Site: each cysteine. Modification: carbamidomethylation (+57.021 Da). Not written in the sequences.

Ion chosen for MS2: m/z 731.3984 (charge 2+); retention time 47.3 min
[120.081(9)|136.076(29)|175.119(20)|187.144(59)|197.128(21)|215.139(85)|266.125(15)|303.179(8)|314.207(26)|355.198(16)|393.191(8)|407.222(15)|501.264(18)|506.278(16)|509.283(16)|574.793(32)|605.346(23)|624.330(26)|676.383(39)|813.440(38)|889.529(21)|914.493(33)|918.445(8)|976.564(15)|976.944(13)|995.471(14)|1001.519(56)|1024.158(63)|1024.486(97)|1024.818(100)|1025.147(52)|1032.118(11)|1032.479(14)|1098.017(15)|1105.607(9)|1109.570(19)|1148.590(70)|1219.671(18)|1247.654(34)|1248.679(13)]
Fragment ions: 175.12 y1, 393.19 y3, 506.28 y4, 605.35 y5, 676.38 y6, 813.44 y7, 407.22 y7^2+, 914.49 y8, 1001.52 y9, 501.26 y9^2+, 1148.59 y10, 574.79 y10^2+, 1247.65 y11, 624.33 y11^2+, 215.14 b2, 314.21 b3, 197.13 b2-H2O, 187.14 a2, 120.08 imm(F)
Candidates, best first:
* TLVFSTHAVISMR [high]
Cleavages seen: 10 of 12
Species: Homo sapiens

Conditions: The sample was obtained from Homo sapiens. The experiment used HCD for fragmentation.